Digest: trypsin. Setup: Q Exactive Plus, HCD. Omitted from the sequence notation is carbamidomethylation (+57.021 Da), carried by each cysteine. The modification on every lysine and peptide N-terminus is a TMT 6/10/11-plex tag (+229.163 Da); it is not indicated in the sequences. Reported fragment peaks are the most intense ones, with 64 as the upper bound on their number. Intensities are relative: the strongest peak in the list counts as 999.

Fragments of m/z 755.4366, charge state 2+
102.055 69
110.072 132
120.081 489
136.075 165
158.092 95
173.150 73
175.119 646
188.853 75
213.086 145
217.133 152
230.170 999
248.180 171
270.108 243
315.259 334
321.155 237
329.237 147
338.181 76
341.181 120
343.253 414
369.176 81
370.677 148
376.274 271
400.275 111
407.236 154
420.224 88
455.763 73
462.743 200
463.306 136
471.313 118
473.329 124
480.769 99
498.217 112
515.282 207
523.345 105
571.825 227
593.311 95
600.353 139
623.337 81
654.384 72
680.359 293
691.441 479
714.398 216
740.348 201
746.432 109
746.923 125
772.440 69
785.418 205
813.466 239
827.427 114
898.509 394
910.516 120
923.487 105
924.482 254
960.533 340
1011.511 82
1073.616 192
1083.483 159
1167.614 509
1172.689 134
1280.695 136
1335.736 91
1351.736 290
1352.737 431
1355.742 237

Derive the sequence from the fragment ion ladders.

In neutral form, the 2+ precursor at m/z 755.4366 has a mass of 1508.859 Da.

y ladder, read from the C-terminal end, beginning with water plus a proton (19.018):
y1 175.119: +156.101 = R
y2 338.181: +163.062 = Y
y? 910.516: +572.335 = a gap, left open
y? 1167.614: +257.098 = tentatively A + W, or C(+57.02) + P, or E + Q, order unknown
From: last y ion; to: whole peptide (MH+); difference: 342.25 = L/I with the terminal +229.16

Start at 1.007 (a proton) and follow the b series from the N-terminus:
b1 343.253: +342.246 = L/I with the terminal +229.16
b2 400.275: +57.022 = G
b3 471.313: +71.038 = A
b4 600.353: +129.040 = E
b5 714.398: +114.045 = N
b6 813.466: +99.068 = V
b7 960.533: +147.067 = F
b8 1073.616: +113.083 = L/I
b9 1172.689: +99.073 = V
Difference between MH+ less water and the last b ion: 319.17 = tentatively R + Y, order unknown

LGAENVFIVYR is the matched peptide, and its calculated mass is 1508.855 Da. Telling L from I takes more than these masses.

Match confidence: 0.99
Fragment annotation:
230.170 tag ion
175.119 y1
1167.614 y10
120.081 F immonium
343.253 b1
960.533 b7
315.259 a1
813.466 b6
321.155 y2-NH3
714.398 b5
1073.616 b8
136.075 Y immonium
600.353 b4
1172.689 b9
746.923 p-NH3 2+
910.516 y7
471.313 b3
400.275 b2
746.432 p-H2O 2+
158.092 y1-NH3
420.224 y3-NH3
338.181 y2
455.763 y7 2+
102.055 E immonium